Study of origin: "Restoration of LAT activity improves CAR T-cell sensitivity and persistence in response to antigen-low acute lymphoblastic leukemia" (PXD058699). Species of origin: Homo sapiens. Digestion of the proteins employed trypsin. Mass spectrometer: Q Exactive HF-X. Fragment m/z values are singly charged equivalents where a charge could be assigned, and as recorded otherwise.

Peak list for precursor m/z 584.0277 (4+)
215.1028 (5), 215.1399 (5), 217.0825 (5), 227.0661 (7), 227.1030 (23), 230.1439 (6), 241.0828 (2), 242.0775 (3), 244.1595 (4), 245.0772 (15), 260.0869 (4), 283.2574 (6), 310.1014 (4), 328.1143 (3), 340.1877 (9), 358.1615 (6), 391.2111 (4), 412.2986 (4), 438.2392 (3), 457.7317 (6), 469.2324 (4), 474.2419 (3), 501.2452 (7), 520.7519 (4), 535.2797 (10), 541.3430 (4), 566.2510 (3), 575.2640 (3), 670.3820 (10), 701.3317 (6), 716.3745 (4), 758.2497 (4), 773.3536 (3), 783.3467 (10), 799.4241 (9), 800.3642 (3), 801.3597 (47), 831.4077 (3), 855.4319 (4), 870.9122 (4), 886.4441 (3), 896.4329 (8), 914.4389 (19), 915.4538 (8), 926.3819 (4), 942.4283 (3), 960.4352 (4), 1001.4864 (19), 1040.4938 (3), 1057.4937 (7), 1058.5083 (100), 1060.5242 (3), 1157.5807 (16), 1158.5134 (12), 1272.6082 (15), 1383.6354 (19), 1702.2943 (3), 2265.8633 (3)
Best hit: ESEDK(+4)PEIEDVGSDEEEEK(+4)K(+4)
Confidence in the match: 99%
Mods: a SILAC label on K5, a SILAC label on K19 and a SILAC label on K20
Theoretical neutral mass: 2332.0831 Da
Precursor error: -0.6 ppm
Explained intensity: 79%
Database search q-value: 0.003
Protein: Heat shock protein HSP 90-alpha (HSP90AA1, P07900)
Neutral mass: 2332.082 Da
Order taken from the database: E1-S2, E3-K5, P6-I8
What each peak is: 1058.5083 y9; 801.3597 b7-H2O; 227.1030 PE internal; 1383.6354 y12-H2O; 914.4389 y7; 1001.4864 y8; 1157.5807 y10; 245.0772 ED internal; 1272.6082 y11; 1158.5134 b10-H2O; 670.3820 y5; 340.1877 PEI internal; 799.4241 y6; 896.4329 y7-H2O; 501.2452 y8++; 227.0661 ED-H2O internal; 457.7317 y7++; 358.1615 IED internal; 701.3317 y12++; 283.2574 y2; 215.1028 DV internal; 217.0825 b2; 870.9122 y15++; 520.7519 y9-H2O++; 391.2111 y6-H2O++; 541.3430 y4; 412.2986 y3; 469.2324 PEIE internal; 260.0869 GSD internal; 242.0775 GSD-H2O internal; 575.2640 b5-H2O; 1040.4938 y9-H2O; 328.1143 b3-H2O